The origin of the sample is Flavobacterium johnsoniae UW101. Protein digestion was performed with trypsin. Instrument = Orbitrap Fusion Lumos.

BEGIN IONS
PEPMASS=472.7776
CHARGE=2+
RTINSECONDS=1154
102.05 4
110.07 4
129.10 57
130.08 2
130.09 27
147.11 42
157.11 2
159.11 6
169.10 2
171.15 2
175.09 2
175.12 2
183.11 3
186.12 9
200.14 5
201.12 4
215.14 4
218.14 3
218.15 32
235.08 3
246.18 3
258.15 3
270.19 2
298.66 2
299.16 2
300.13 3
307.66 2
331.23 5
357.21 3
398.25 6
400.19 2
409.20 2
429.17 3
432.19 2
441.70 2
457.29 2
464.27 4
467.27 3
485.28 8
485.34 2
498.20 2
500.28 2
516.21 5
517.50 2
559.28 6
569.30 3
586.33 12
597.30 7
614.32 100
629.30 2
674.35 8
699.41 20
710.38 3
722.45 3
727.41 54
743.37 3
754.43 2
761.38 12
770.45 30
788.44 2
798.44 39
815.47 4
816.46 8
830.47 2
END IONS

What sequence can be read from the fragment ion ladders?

Neutral precursor mass: 943.541 Da, from m/z 472.7776 at charge 2+.

In the y series, reading runs from the C-terminus and begins at water plus a proton (19.018):
y1 147.11: +128.09 = K
y2 218.15: +71.04 = A
y3 331.23: +113.08 = L/I
y? 788.44: +457.21 = a gap (residues unknown)
Difference between MH+ and the last y ion: 156.11 = R

b ladder, read from the N-terminal end, beginning with a proton (1.007):
b2 270.19: +269.18 = a gap that fits L/I + R (order open)
b3 398.25: +128.06 = Q
b4 485.28: +87.03 = S
b5 614.32: +129.04 = E
b6 727.41: +113.09 = L/I
b7 798.44: +71.03 = A
From the end of the b ladder to the whole peptide (MH+, less water): 128.10 = K

b 270.19 plus y 788.44 differs from the neutral mass plus two protons by 113.07 = L/I

The spectrum matches RIQSEIAK, whose calculated mass is 943.545 Da. Caveat: nothing in these steps tells L from I.

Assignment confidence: 99%
Assigned peaks: 102.05: imm. E, 129.10: y(1)-H2O, 130.09: y(1)-NH3, 147.11: y(1), 200.14: y(2)-H2O, 201.12: y(2)-NH3, 218.15: y(2), 270.19: b(2), 298.66: b(5)-H2O^2, 307.66: b(5)^2, 331.23: y(3), 398.25: b(3), 457.29: a(4), 464.27: parent-NH3^2, 467.27: b(4)-H2O, 485.28: b(4), 586.33: a(5), 597.30: b(5)-NH3, 614.32: b(5), 699.41: a(6), 710.38: b(6)-NH3, 727.41: b(6), 770.45: a(7), 788.44: y(7), 798.44: b(7)